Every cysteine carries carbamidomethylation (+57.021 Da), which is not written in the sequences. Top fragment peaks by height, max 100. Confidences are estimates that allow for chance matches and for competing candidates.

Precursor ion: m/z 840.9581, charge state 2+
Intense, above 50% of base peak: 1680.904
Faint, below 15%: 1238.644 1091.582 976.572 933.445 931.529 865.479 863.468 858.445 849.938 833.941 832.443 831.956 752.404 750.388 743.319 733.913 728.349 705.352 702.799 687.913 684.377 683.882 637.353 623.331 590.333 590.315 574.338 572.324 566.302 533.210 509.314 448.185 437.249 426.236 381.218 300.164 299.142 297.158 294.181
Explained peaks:
* 437.249 = y3
* 750.388 = y6
* 863.468 = y7
* 976.572 = y8
* 1091.582 = y9
* 1238.644 = y10
* 683.882 = y11^2
* 590.333 = b5
* 705.352 = b6
* 931.529 = b8
* 297.158 = b3-H2O
* 426.236 = b4-NH3
* 572.324 = b5-H2O
* 831.956 = precursor-H2O^2
* 832.443 = precursor-NH3^2
* 1680.904 = precursor
Possible sequences:
#1 NTVKFDLLNAQYVR: high, 99%
Precursor error: +1.3 ppm; Explained intensity: 78%; Bond coverage: 7 of 13; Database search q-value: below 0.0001; Protein match: Surface antigen (SAMN05444388_101477, A0A1M5GMC7); Location: 513-526; Stretches of unproven order: N1-V3, N9-Q11, Y12-R14

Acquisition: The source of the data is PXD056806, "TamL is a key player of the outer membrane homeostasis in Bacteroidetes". Derived from Flavobacterium johnsoniae. Sample details: medium: CYE medium. Proteins were subjected to digestion with trypsin. Instrument of acquisition: timsTOF Pro.